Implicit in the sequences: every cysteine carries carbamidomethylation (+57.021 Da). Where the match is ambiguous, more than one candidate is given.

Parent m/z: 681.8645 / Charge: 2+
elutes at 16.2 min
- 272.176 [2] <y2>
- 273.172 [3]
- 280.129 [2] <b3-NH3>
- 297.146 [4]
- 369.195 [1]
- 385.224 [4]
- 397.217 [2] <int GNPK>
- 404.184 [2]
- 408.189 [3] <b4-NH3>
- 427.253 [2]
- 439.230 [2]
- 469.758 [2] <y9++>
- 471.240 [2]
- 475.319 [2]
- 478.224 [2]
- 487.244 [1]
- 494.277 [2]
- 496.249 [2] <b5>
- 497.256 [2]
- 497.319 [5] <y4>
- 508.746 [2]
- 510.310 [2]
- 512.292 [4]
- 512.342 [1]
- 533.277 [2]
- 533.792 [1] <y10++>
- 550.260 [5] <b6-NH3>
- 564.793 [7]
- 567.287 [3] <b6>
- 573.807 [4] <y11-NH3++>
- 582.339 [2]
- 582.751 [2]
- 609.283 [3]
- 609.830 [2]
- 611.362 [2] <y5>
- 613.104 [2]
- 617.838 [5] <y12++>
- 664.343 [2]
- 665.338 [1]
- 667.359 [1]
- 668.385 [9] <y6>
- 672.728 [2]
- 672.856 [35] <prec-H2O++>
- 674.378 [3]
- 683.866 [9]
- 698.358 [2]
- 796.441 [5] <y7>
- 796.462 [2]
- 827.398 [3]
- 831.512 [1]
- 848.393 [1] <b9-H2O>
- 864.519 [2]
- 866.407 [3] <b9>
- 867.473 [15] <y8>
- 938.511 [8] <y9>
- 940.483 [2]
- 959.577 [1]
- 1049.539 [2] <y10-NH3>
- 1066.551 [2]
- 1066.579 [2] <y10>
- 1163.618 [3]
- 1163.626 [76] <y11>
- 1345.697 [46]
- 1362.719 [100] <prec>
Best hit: QAPQAAQGNPKPR, probability 0.99
Modified residues: none
Calculated monoisotopic mass: 1361.7164 Da
Bond coverage: 10 of 12
Termini: one end was not made by the enzyme
Order not fixed by the main ion series: P10-K11, P12-R13

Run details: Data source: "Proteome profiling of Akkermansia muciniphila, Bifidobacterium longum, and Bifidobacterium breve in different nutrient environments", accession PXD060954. The sample material stems from Akkermansia muciniphila ATCC BAA-835. Sample details: strain: ATCC BAA-835; treatment: monoculture; medium: BHI base medium; material: cell pellet; time: 24 h. Protease: trypsin. Spectra from timsTOF Pro.